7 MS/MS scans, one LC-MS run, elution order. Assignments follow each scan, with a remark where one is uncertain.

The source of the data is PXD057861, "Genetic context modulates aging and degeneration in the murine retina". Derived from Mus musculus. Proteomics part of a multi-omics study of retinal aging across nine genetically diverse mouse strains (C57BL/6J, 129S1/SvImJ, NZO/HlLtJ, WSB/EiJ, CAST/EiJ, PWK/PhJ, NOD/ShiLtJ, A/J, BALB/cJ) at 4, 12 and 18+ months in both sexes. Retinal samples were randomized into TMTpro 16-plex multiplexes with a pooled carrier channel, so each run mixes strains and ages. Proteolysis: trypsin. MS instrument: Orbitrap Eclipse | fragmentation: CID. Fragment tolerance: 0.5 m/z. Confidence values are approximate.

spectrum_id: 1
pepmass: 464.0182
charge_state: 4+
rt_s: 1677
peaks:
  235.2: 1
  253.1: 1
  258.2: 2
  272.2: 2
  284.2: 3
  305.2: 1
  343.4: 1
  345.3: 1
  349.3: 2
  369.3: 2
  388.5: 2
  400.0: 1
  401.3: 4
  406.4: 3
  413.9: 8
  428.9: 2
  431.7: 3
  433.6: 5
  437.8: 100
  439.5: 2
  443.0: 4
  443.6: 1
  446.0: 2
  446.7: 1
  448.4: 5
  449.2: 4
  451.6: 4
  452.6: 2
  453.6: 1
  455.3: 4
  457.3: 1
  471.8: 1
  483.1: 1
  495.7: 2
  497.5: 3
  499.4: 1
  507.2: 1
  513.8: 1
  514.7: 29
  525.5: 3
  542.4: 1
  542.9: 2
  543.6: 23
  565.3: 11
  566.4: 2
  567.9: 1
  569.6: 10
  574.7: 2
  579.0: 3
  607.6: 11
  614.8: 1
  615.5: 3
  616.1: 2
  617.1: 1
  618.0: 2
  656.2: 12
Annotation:
- y3 +PPR, 369.3
- y6^2 +PEK[TMTpro], 514.7
- y7^2 +E, 579.0
- y8^2 +G, 607.6
- y9^2 +P, 656.2
- y9^3, 437.8
- b1 +[TMTpro]-T, 406.4
- b2 +H, 543.6
- b5^2 +PGE, 413.9
Suggested sequence: [TMTpro]-THPGEPEK[TMTpro]PPR
Confidence: very high, 99%
Alternative assignments: -
Share of listed intensity explained: 62%
Cleavage: one end was not made by the enzyme

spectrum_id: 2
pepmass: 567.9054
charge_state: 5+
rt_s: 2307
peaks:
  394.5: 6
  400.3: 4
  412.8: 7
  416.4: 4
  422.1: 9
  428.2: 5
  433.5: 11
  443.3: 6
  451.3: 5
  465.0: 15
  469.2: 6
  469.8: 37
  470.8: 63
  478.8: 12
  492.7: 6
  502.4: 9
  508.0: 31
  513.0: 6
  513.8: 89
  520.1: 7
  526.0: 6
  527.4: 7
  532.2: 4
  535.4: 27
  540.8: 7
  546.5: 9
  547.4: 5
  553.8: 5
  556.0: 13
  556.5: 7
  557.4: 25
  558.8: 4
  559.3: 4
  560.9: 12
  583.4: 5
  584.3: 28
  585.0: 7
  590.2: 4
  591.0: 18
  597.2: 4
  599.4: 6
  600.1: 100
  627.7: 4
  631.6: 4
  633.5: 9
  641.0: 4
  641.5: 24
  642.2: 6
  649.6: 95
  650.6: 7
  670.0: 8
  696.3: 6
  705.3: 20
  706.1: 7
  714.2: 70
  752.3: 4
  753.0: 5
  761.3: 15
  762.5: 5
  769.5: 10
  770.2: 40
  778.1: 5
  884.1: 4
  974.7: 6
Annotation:
- y1 +K[TMTpro], 451.3
- y5^2, 478.8
- y6^2 +I, 535.4
- y7^2 +E, 600.1
- y8^2 +V, 649.6
- y9^2 +E, 714.2
- y14^3, 633.5
- b3^2 +[TMTpro]-SNK[TMTpro], 469.8
- b5^2 +N[Deamidated]G, 556.0
- b6^2 +G, 584.3
- b7^2 +N, 641.5
- b9^2 +QE, 770.2
- y8^3 or y1-H2O, 433.5
Suggested sequence: [TMTpro]-SNK[TMTpro]N[Deamidated]GGNQEVEIAHC[Carbamidomethyl]HK[TMTpro]
Confidence: high, 90%
Alternative assignments: [TMTpro]-SN[Deamidated]K[TMTpro]NGGNQEVEIAHC[Carbamidomethyl]HK[TMTpro] (very low, 5%)
The site of the modification is ambiguous.
Share of listed intensity explained: 47%

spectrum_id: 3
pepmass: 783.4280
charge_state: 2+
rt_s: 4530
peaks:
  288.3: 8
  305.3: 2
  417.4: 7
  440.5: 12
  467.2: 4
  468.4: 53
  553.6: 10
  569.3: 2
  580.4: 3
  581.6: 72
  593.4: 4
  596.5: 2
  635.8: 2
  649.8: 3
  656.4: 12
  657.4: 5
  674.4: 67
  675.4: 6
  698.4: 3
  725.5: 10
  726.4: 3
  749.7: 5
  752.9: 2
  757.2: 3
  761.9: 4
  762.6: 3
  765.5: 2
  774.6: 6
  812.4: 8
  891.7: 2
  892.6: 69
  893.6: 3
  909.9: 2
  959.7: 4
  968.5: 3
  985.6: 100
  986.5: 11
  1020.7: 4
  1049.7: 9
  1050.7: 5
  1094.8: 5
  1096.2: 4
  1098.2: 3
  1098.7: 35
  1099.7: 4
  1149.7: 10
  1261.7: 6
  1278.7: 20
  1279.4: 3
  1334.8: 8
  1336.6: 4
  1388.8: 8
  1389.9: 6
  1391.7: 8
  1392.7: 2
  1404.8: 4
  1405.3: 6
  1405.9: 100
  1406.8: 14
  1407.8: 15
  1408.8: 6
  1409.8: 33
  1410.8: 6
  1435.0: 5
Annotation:
- y2 +LR, 288.3
- y3 +E, 417.4
- y5 +QE, 674.4
- y8 +PVD, 985.6
- y9 +I, 1098.7
- b1 +[TMTpro]-Y, 468.4
- b2 +I, 581.6
- b5 +PVD, 892.6
- b6 +Q, 1020.7
- b7 +E, 1149.7
- b8 +E, 1278.7
- b9 +L, 1391.7
- y5-H2O, 656.4
- y8-NH3, 968.5
- b8-NH3, 1261.7
- a1, 440.5
- a2, 553.6
- a4, 749.7
- parent-H2O^2, 774.6
- y5 iso1, 675.4
- b5 iso1, 893.6
- y8 iso1, 986.5
- y9 iso1, 1099.7
- b9 iso1, 1392.7
Suggested sequence: [TMTpro]-YIPVDQEELR
Confidence: very high, 99%
Alternative assignments: -
Share of listed intensity explained: 63%
Cleavage: one end was not made by the enzyme

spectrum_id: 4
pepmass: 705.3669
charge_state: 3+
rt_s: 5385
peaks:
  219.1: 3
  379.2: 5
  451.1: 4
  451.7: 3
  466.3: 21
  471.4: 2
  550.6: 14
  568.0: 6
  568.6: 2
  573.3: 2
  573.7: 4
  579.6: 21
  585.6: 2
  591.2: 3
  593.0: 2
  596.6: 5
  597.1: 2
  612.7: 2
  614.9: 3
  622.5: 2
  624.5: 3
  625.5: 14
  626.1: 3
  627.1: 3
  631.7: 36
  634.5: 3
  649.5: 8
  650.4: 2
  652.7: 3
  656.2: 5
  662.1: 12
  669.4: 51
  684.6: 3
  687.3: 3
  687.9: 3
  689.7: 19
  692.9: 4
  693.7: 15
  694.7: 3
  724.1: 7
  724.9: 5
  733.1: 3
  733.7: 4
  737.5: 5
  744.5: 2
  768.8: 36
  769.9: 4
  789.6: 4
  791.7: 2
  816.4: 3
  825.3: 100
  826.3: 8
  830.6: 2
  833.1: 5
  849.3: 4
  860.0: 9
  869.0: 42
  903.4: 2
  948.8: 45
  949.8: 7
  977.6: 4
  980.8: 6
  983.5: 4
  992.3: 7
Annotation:
- y3 +C[Carbamidomethyl]SL, 379.2
- y4 +S, 466.3
- y5 +L, 579.6
- b2 +[TMTpro]-YR, 624.5
- b8^2, 625.5
- b9^2 +Q, 689.7
- b10^2 +S, 733.1
- b11^2 +A, 768.8
- b12^2 +L, 825.3
- b13^2 +S, 869.0
- b14^2 +C[Carbamidomethyl], 948.8
- b15^2 +S, 992.3
- a2, 596.6
Suggested sequence: [TMTpro]-YRLPSNVDQSALSC[Carbamidomethyl]SL
Confidence: very high, 99%
Alternative assignments: -
Share of listed intensity explained: 51%
Cleavage: one end was not made by the enzyme

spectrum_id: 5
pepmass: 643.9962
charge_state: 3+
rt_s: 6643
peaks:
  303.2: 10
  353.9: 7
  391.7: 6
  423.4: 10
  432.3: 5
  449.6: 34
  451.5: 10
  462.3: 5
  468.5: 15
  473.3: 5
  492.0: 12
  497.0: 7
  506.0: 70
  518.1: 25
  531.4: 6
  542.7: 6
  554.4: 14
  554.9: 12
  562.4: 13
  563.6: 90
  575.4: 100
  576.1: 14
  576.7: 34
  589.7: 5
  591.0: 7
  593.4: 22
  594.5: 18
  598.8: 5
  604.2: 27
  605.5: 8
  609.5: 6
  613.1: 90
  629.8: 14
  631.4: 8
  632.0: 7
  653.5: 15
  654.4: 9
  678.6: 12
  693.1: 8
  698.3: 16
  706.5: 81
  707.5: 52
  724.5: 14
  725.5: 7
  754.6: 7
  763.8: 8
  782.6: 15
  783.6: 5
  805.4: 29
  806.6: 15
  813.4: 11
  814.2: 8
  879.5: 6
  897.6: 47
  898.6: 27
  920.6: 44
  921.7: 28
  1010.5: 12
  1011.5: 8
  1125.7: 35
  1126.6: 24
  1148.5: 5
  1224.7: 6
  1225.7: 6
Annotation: nothing assigned
Suggested sequence: unidentified

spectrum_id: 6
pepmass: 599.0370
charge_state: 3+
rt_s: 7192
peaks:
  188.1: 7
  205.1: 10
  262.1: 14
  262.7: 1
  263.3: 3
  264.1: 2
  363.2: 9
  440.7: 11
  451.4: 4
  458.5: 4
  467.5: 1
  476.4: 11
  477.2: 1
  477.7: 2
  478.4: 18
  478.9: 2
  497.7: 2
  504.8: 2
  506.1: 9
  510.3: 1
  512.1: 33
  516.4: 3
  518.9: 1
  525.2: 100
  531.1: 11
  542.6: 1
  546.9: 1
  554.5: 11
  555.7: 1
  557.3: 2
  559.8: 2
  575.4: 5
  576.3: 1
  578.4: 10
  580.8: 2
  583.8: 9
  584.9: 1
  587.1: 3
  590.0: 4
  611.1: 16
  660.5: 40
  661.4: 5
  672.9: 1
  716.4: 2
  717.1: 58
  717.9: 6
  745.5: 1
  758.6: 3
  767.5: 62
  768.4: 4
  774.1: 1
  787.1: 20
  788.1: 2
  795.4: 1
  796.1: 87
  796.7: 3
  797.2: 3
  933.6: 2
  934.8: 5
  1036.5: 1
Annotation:
- y1 +W, 205.1
- y2 +G, 262.1
- y3 +T, 363.2
- y4 +L, 476.4
- y5 +V, 575.4
- b4^2, 504.8
- b5^2 +V, 554.5
- b6^2 +I, 611.1
- b7^2 +V, 660.5
- b8^2 +L, 717.1
- b9^2 +T, 767.5
- b10^2 +G, 796.1
- y5-H2O, 557.3
- b9-H2O^2, 758.6
- b10-H2O^2, 787.1
- y5 iso1, 576.3
Suggested sequence: [TMTpro]-K[TMTpro]GDVVIVLTGW
Confidence: very high, 99%
Alternative assignments: -
Share of listed intensity explained: 55%
Cleavage: one end was not made by the enzyme

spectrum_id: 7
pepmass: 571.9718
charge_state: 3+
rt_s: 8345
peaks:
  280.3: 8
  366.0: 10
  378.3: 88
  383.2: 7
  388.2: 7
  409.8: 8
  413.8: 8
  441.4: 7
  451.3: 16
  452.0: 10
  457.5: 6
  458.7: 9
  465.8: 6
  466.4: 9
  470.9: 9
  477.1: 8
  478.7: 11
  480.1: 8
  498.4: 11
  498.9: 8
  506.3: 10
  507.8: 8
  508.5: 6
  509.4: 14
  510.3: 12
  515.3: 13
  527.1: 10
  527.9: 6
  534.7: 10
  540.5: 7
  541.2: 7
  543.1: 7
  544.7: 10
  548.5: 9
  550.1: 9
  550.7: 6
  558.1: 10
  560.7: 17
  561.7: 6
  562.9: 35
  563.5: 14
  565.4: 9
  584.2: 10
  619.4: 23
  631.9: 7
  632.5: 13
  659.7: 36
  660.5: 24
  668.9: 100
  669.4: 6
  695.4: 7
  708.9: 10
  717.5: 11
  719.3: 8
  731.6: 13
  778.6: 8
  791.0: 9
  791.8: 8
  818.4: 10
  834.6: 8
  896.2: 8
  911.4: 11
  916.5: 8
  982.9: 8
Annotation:
- y3 +PFD, 378.3
- y5 +AV, 548.5
- y6 +F, 695.4
- b3 +[TMTpro]-VLD, 632.5
- b4 +V, 731.6
- b5 +S, 818.4
- b8^2 +NSF, 584.2
- b9^2 +A, 619.4
- b10^2 +V, 668.9
- b11^2 +P, 717.5
- b12^2 +F, 791.0
Suggested sequence: [TMTpro]-VLDVSNSFAVPFD
Confidence: high, 90%
Alternative assignments: -
Share of listed intensity explained: 35%
Cleavage: one end was not made by the enzyme